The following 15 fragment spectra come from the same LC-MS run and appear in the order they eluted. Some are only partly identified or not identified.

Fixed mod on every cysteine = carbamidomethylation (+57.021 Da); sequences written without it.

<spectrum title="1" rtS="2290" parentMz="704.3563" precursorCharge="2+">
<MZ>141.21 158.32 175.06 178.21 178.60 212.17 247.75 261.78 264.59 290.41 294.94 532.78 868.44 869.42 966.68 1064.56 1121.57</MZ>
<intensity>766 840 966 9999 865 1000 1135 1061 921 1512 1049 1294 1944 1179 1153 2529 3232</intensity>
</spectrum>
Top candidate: ASQGPVYK[+114.0429]GVCK, probability 0.60; or ASQGPVYKGVCK[+114.0429], probability 0.25
The fragments leave the site open.
Fragment ions, taking the likeliest candidate: 868.44 -> y6; 1064.56 -> y8; 532.78 -> y8 2+; 1121.57 -> y9

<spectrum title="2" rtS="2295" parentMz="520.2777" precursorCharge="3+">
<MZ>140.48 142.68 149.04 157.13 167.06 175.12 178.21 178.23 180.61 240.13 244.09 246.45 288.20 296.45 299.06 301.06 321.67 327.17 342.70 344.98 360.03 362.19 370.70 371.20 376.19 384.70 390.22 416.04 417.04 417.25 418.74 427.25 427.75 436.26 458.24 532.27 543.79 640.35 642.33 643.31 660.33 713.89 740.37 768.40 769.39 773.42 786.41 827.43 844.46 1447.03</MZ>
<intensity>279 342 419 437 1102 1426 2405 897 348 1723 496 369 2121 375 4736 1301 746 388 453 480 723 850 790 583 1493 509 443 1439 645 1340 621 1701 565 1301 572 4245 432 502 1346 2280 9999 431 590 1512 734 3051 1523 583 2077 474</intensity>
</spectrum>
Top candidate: EKSQK[+114.0429]AIQDEIR, probability 0.98
Fragment ions: 175.12 -> y1; 288.20 -> y2; 417.25 -> y3; 532.27 -> y4; 660.33 -> y5; 773.42 -> y6; 844.46 -> y7; 786.41 -> b6; 643.31 -> y5-NH3; 321.67 -> y5-H2O 2+; 827.43 -> y7-NH3; 240.13 -> b2-H2O; 327.17 -> b3-H2O; 768.40 -> b6-H2O; 384.70 -> b6-H2O 2+; 244.09 -> int. QD; 458.24 -> int. SQK[+114.0429]

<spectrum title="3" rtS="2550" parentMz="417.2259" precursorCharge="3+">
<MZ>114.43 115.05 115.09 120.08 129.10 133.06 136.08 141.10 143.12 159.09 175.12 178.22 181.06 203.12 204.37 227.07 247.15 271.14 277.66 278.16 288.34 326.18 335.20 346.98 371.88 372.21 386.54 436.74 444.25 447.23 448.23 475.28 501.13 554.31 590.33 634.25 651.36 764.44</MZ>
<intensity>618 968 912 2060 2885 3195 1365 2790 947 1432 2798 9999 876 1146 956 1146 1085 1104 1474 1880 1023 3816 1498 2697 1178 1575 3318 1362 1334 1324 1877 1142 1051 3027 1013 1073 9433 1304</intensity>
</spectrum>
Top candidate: DQK[+114.0429]LPHLER, probability 0.95
Fragment ions: 175.12 -> y1; 554.31 -> y4; 277.66 -> y4 2+; 651.36 -> y5; 326.18 -> y5 2+; 764.44 -> y6; 227.07 -> b2-NH3

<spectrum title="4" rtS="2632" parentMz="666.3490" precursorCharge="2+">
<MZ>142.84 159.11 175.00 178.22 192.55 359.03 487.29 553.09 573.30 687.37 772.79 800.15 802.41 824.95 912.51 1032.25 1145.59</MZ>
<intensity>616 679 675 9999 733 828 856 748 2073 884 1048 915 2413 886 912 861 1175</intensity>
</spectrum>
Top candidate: SVTK[+114.0429]DAEGLAAR, probability 0.90
Fragment ions: 487.29 -> y5; 687.37 -> y7; 802.41 -> y8; 1145.59 -> y10; 573.30 -> y10 2+; 159.11 -> a2

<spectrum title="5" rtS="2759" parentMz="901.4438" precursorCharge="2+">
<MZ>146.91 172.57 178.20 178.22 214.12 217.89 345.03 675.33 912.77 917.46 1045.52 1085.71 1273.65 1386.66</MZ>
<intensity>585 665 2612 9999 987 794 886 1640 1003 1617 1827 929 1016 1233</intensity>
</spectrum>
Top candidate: AAAMANNLQK[+114.0429]GSAGPMR, probability 0.90
Fragment ions: 675.33 -> y7; 917.46 -> y8; 1045.52 -> y9; 214.12 -> b3

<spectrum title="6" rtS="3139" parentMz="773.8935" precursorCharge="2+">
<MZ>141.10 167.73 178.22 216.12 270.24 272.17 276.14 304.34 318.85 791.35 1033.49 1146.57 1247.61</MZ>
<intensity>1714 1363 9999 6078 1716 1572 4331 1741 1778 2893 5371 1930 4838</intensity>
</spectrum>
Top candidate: LWTIK[+114.0429]NNECVR, probability 0.90
Fragment ions: 791.35 -> y6; 1033.49 -> y7; 1146.57 -> y8; 1247.61 -> y9; 272.17 -> a2

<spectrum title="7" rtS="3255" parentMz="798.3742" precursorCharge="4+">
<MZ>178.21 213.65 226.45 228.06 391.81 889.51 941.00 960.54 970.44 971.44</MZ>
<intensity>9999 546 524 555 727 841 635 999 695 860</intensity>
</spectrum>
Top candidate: AIAHYEQSADYYKGEESNSSANK[+114.0429]CLLK, probability 0.40; or AIAHYEQSADYYK[+114.0429]GEESNSSANKCLLK, probability 0.15
The fragments leave the site open.
Fragment ions, taking the likeliest candidate: 889.51 -> y6; 960.54 -> y7; 971.44 -> b9

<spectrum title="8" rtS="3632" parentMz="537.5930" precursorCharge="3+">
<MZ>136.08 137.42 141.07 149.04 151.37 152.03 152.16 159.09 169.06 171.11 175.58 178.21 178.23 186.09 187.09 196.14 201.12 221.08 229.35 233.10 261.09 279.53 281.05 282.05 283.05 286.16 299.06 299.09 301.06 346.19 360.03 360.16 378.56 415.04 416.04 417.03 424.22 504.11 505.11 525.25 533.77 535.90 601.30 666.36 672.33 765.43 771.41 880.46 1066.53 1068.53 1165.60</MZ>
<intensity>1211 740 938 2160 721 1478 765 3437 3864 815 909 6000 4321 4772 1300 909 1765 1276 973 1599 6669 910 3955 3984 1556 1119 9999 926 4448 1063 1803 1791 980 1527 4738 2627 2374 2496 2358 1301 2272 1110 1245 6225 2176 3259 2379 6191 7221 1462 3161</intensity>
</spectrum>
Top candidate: GQMEVWDVK[+114.0429]NYK, probability 0.60; or GQMEVWDVKNYK[+114.0429], probability 0.40
The fragments leave the site open.
Fragment ions, taking the likeliest candidate: 424.22 -> y3; 666.36 -> y4; 765.43 -> y5; 880.46 -> y6; 1066.53 -> y7; 533.77 -> y7 2+; 1165.60 -> y8; 186.09 -> b2; 525.25 -> y7-NH3 2+; 169.06 -> b2-NH3; 360.16 -> int. MEV; 136.08 -> Y immonium; 159.09 -> W immonium

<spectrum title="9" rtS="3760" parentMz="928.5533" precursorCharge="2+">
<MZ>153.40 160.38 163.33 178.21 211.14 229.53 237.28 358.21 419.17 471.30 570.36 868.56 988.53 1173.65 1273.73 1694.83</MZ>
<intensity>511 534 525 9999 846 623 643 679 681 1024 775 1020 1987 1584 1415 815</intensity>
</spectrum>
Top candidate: IPLFLVGKPGSSK[+114.0429]SLAK, probability 0.90
Fragment ions: 988.53 -> y9; 1173.65 -> y11; 211.14 -> b2; 471.30 -> b4; 868.56 -> b8; 358.21 -> int. PLF

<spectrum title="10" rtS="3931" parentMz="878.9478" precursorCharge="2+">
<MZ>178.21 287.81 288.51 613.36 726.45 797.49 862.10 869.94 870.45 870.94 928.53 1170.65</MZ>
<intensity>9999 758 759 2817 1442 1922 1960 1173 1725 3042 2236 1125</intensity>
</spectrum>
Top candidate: QAEEEK[+114.0429]MALPELVR, probability 0.90
Fragment ions: 613.36 -> y5; 726.45 -> y6; 797.49 -> y7; 928.53 -> y8; 1170.65 -> y9; 869.94 -> p-H2O 2+; 870.45 -> p-NH3 2+; 870.94 -> p-NH3 2+ 13C

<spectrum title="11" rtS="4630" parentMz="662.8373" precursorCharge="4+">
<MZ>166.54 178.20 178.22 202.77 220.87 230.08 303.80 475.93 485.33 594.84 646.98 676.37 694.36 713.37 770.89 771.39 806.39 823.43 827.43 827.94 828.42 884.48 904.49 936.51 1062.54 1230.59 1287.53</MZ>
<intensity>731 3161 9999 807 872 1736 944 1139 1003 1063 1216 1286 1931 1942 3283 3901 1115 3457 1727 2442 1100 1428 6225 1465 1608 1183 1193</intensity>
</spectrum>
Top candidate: YM[+15.9949]ETVK[+114.0429]LLDYTEKPLYENLR, probability 0.90
Fragment ions: 904.49 -> y7; 713.37 -> y11 2+; 770.89 -> y12 2+; 827.43 -> y13 2+; 771.39 -> y12 2+ 13C; 827.94 -> y13 2+ 13C

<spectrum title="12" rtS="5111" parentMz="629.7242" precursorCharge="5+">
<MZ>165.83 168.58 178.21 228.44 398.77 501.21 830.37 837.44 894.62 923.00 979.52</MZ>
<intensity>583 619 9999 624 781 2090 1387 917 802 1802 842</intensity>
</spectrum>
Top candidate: RNDDISELEDLSELEDLKDAK[+114.0429]LQTLK, probability 0.30; or RNDDISELEDLSELEDLK[+114.0429]DAKLQTLK, probability 0.25
The fragments leave the site open.
Fragment ions, taking the likeliest candidate: 923.00 -> y15 2+; 501.21 -> b4; 830.37 -> b7

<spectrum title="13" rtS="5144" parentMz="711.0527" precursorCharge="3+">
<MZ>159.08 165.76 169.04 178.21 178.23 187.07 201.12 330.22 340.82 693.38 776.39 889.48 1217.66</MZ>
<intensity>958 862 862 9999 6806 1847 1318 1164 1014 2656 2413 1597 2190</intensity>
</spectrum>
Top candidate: DAVTSVK[+114.0429]VSQLLCLENIK, probability 0.60
Fragment ions: 776.39 -> y6; 889.48 -> y7; 1217.66 -> y10; 187.07 -> b2; 159.08 -> a2

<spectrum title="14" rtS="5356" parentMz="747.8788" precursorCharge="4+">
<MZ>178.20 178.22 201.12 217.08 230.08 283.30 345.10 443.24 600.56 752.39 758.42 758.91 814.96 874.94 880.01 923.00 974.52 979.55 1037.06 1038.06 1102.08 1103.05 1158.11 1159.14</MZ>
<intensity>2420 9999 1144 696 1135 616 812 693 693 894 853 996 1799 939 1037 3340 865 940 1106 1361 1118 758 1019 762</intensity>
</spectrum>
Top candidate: NDDISELEDLSELEDLKDAK[+114.0429]LQTLK, probability 0.45; or NDDISELEDLSELEDLK[+114.0429]DAKLQTLK, probability 0.40
The fragments leave the site open.
Fragment ions, taking the likeliest candidate: 758.42 -> y12 2+; 814.96 -> y13 2+; 923.00 -> y15 2+; 979.55 -> y16 2+; 1037.06 -> y17 2+; 1158.11 -> y19 2+; 230.08 -> b2; 345.10 -> b3

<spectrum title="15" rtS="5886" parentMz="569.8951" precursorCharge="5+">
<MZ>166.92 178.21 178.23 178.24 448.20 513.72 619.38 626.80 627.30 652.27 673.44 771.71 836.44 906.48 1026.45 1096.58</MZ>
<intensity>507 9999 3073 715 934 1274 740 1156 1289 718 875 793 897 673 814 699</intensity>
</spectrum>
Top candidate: WFHEHSAMLLAQLNAFLSK[+114.0429]SSVSK, probability 0.55
Fragment ions: 836.44 -> y7; 1096.58 -> y9; 448.20 -> b7 2+; 513.72 -> b8 2+; 626.80 -> b10 2+; 627.30 -> b10 2+ 13C

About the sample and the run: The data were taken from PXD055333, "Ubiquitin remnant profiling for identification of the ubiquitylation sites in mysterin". Material from Homo sapiens was analysed. The study maps ubiquitylation sites in the ubiquitin ligase mysterin by ubiquitin remnant (K-ε-GG) profiling. HEK293T cells transiently expressed FLAG-tagged wild-type mysterin or its RING finger, RZ finger, ATPase, or combined mutants, or an empty mock control, each in duplicate. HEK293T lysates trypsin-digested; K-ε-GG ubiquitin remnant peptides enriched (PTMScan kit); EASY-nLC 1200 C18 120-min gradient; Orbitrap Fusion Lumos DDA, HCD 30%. The sample: strain: HEK293T; material: cells; genotype: mysterin RING finger mutant (H4014N) overexpression; extract: K-ε-GG ubiquitin remnant peptide enrichment. Proteins were digested with trypsin. Peptides were fragmented with HCD and the spectra were recorded on Orbitrap Fusion Lumos.